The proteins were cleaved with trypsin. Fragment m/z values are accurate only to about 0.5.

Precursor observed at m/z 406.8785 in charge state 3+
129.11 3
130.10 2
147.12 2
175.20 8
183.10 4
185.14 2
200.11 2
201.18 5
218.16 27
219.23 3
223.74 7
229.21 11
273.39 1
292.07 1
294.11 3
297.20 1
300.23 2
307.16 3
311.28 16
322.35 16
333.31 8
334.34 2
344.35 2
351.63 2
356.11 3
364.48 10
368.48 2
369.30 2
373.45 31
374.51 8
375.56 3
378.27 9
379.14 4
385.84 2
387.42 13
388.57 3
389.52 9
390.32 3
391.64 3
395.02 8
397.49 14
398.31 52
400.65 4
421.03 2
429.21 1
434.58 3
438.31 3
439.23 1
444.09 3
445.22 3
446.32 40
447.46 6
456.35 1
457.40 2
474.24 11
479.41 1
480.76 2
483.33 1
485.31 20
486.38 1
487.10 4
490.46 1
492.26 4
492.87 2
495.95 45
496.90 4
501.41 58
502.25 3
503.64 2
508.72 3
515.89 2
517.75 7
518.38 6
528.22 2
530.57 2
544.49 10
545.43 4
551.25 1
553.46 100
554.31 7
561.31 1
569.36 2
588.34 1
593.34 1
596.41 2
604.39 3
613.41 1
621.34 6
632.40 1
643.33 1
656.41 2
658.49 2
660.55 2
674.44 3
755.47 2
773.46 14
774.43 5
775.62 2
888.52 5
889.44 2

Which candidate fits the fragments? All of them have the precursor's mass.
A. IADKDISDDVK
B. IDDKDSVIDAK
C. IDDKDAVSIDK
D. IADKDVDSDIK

B. Matched b and y ions per candidate: 7 for A, 20 for B, 14 for C and 7 for D.

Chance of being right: 99%
Ions assigned: 147.12 [y1], 218.16 [y2], 229.21 [b2], 333.31 [y3], 344.35 [b3], 378.27 [b7-H2O++], 387.42 [b7++], 438.31 [y8++], 446.32 [y4], 447.46 [y4 M+1], 495.95 [y9++], 501.41 [b9++], 544.49 [y10-H2O++], 553.46 [y10++], 569.36 [b5-H2O], 674.44 [b6], 755.47 [b7-H2O], 773.46 [b7], 774.43 [b7 M+1]